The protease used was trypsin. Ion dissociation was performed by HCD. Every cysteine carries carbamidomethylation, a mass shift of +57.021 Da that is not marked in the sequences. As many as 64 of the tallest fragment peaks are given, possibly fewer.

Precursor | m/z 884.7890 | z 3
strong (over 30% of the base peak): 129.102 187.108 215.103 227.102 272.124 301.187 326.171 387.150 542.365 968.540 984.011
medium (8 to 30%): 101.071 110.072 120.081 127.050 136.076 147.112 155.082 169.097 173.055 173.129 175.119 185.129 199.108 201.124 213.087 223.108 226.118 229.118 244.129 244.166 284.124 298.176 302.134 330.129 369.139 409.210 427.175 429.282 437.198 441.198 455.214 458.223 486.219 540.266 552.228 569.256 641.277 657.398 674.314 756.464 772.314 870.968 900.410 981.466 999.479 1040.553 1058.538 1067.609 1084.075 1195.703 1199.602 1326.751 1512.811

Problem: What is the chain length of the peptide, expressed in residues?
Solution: The peptide has 25 residues.

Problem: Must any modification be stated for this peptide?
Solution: No, there is none to report.

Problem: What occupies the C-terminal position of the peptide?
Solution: It is lysine (K).

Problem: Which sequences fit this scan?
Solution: GDVDVSLPEVEGEMKVPDVDIKGPK
Reliability: secure, 99%

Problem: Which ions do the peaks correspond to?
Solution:
129.10,y1-H2O
147.11,y1
155.08,internal GP
169.10,internal VS-H2O
173.06,b2
173.13,internal SL-CO
187.11,internal VS
199.11,internal PE-CO
201.12,internal SL
213.09,internal PD
215.10,internal DV
227.10,internal PE
229.12,internal EV
244.13,a3
244.17,y2
272.12,b3
284.12,internal DVS-H2O
298.18,internal SLP
301.19,y3
302.13,internal DVS
326.17,internal PEV
330.13,internal DVD
369.14,b4-H2O
387.15,b4
429.28,y4
455.21,internal PEVE
458.22,a5
486.22,b5
540.27,internal PDVDI
542.37,y5
641.28,internal PEVEGE
657.40,y6
756.46,y7
870.97,y16++
968.54,y9
984.01,y18++
1040.55,y19++
1067.61,y10
1084.08,y20++
1195.70,y11
1326.75,y12
1512.81,y14

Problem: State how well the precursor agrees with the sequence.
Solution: The error is +3.3 ppm relative to the theoretical m/z of 884.7861.

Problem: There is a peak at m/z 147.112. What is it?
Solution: mz=147.112; ion=y1; description=the last residue (K), charge 1+